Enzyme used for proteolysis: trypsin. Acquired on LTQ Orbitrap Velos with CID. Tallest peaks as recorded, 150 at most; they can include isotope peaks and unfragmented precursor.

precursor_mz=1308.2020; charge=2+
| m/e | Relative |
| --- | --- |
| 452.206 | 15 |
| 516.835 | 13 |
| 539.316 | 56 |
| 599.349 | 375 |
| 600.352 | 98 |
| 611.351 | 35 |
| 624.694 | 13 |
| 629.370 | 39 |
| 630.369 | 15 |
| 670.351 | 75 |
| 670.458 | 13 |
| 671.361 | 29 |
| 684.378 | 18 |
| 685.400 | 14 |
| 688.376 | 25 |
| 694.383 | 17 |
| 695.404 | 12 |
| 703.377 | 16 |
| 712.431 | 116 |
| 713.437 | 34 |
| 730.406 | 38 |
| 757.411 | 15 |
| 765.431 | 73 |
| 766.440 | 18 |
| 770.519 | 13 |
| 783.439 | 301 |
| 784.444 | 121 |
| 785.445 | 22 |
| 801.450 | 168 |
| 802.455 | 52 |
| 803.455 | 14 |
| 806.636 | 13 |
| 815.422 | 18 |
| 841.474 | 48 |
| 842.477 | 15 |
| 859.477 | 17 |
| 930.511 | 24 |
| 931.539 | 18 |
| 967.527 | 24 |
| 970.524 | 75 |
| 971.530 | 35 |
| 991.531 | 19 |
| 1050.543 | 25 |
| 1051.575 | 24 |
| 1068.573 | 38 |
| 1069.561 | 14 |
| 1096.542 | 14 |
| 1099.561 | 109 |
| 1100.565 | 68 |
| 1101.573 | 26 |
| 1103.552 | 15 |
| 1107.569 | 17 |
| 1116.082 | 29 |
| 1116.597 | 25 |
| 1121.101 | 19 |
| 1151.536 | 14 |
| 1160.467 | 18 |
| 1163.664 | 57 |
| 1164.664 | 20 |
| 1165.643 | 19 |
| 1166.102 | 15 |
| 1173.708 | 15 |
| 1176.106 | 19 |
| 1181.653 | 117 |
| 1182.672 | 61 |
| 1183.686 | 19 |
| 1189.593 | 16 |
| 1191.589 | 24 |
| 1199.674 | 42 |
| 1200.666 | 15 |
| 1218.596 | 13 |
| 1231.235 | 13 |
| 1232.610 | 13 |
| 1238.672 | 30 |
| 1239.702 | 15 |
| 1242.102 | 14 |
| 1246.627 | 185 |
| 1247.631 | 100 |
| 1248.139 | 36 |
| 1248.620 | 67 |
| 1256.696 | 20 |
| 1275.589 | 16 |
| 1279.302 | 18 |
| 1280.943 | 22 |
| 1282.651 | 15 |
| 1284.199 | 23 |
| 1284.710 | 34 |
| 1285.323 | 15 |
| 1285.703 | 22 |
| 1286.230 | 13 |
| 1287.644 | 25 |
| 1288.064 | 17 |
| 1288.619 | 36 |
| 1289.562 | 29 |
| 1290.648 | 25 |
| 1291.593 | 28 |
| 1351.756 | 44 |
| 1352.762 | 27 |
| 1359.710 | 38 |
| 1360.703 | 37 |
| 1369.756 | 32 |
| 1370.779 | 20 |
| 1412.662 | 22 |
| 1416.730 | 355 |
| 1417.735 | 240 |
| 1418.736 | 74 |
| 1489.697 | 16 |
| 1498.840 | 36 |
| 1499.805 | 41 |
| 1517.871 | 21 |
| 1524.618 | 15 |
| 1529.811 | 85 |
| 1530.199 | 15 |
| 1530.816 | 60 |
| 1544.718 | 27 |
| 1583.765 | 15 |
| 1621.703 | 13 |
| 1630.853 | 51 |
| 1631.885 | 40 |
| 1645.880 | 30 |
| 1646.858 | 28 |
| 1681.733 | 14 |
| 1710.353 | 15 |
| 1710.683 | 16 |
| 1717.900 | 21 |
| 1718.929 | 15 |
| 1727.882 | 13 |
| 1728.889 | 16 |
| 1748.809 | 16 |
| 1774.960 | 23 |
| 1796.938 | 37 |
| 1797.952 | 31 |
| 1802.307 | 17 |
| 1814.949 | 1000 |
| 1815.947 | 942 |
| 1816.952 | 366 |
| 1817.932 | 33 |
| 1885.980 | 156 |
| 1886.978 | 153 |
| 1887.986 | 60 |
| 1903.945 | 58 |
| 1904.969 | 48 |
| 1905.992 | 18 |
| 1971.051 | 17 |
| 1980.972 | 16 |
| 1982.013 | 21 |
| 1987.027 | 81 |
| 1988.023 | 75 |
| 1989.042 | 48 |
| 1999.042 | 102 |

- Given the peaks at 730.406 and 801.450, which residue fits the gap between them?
  Spacing 71.044 -> alanine (A), residue mass 71.037.

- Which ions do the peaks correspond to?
  599.349  y5+
600.352  y5+ 13C
611.351  b6-H2O+
629.370  b6+
630.369  b6+ 13C
695.404  y6-NH3+
712.431  y6+
713.437  y6+ 13C
730.406  b7+
783.439  b8-H2O+
784.444  b8-H2O+ 13C
785.445  b8-H2O+ 13C2
801.450  b8+
802.455  b8+ 13C
803.455  b8+ 13C2
841.474  y7+
842.477  y7+ 13C
967.527  b10-H2O+
970.524  y8+
971.530  y8+ 13C
1068.573  b11-H2O+
1099.561  y9+
1100.565  y9+ 13C
1101.573  y9+ 13C2
1107.569  y20-NH3++
1116.082  y20++
1181.653  b12-H2O+
1199.674  b12+
1238.672  b13-H2O+
1246.627  y10+
1247.631  y10+ 13C
1256.696  b13+
1351.756  b14-H2O+
1352.762  b14-H2O+ 13C
1359.710  y11+
1360.703  y11+ 13C
1369.756  b14+
1416.730  y12+
1417.735  y12+ 13C
1418.736  y12+ 13C2
1498.840  b15-H2O+
1529.811  y13+
1530.816  y13+ 13C
1630.853  y14+
1645.880  b16+
1717.900  y15+
1796.938  y16-H2O+
1797.952  y16-H2O+ 13C
1814.949  y16+
1815.947  y16+ 13C
1816.952  y16+ 13C2
1885.980  y17+
1886.978  y17+ 13C
1887.986  y17+ 13C2
1903.945  b18+
1987.027  y18+
1988.023  y18+ 13C
1989.042  y18+ 13C2
1999.042  b19-H2O+

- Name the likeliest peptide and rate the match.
  1. TALVMLTAPSTLGLFEEELPEVVR (99%)

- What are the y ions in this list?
  y5, y6, y7, y8, y9, y10, y11, y12, y13, y14, y15, y16, y17, y18 and y20.

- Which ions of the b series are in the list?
  b6, b7, b8, b12, b13, b14, b16 and b18.

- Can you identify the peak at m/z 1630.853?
  The ion observed at m/z 1630.853 is y14+. It represents the last 14 residues (TLGLFEEELPEVVR), charge 1+.